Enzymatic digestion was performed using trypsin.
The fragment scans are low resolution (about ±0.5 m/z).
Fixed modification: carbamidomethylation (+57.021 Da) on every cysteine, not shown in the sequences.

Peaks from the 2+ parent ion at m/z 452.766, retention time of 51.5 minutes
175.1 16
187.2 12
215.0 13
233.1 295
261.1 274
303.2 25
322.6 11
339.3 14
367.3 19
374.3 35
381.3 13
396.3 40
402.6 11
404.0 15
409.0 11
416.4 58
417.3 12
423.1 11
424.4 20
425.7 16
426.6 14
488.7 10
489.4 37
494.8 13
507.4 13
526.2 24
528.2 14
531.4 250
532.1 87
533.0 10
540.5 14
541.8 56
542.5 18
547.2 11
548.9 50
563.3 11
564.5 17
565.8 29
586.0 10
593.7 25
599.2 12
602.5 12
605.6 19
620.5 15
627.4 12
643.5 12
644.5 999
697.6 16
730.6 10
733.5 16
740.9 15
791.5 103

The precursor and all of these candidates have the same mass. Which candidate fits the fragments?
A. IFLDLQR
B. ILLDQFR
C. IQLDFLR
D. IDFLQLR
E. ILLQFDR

A (IFLDLQR).

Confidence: 99%
Fragment assignments: {"a2": 233.1, "b2": 261.1, "y2": 303.2, "b3": 374.3, "y6^2": 396.3, "y3": 416.4, "y3 13C": 417.3, "b4": 489.4, "y4": 531.4, "y5": 644.5, "y6": 791.5}